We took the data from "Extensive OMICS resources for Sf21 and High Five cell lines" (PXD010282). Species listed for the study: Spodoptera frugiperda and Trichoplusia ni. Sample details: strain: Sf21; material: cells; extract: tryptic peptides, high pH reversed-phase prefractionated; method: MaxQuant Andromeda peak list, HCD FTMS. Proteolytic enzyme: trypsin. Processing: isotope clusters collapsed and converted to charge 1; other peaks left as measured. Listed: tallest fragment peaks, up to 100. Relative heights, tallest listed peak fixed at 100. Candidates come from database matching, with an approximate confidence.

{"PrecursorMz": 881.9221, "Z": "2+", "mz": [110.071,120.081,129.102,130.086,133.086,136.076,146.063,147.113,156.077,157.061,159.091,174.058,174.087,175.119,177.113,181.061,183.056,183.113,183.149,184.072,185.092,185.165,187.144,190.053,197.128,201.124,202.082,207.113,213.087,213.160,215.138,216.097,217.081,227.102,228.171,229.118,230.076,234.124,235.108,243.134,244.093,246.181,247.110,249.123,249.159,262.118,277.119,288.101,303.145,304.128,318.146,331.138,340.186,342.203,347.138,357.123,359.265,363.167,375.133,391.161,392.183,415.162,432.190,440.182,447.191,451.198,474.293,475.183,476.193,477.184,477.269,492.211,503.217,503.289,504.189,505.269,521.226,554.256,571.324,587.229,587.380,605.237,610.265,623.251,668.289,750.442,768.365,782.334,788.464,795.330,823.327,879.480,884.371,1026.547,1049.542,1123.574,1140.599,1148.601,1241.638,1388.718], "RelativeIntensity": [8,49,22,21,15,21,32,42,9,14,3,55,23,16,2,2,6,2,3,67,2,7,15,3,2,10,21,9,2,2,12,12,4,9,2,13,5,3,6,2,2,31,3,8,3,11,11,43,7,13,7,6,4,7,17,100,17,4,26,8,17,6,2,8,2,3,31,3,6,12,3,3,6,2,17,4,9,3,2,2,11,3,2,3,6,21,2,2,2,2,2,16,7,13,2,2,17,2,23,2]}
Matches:
  [Acetyl]-MNSFTNFEYLDIVK, 99%
PTMs: acetylation on the N-terminus
Precursor mass error: +0.7 ppm
Intensity explained: 78%
From protein: Uncharacterized protein LOC118278963 isoform X3 (LOC118278963, A0A9R0E5L0)
Location: 1-14
Organism: Spodoptera frugiperda
Neutral mass: 1761.830 Da
What each peak is: imm. F 120.081, y1-H2O 129.102, y1-NH3 130.086, imm. Y 136.076, a1 146.063, y1 147.113, b1 174.058, internal NS-CO 174.087, internal NS-H2O 184.072, internal IV-CO 185.165, internal LD-CO 201.124, internal NS 202.082, internal SF-CO 207.113, internal IV 213.160, internal TN 216.097, y2-H2O 228.171, internal LD 229.118, internal NF-CO 234.124, internal SF 235.108, y2 246.181, internal FT 249.123, internal NF 262.118, internal FE 277.119, b2 288.101, internal LDI 342.203, a3 347.138, b3-H2O 357.123, y3 359.265, internal FTN 363.167, b3 375.133, internal NFE 391.161, internal YLD 392.183, internal FEY 440.182, y4 474.293, internal TNFE 492.211, b4-H2O 504.189, y8-NH3^2 505.269, internal EYLD 521.226, y5 587.380, b5-H2O 605.237, b5 623.251, y6 750.442, y7 879.480, b7 884.371, y8 1026.547, y9-NH3 1123.574, y9 1140.599, y10 1241.638, y11 1388.718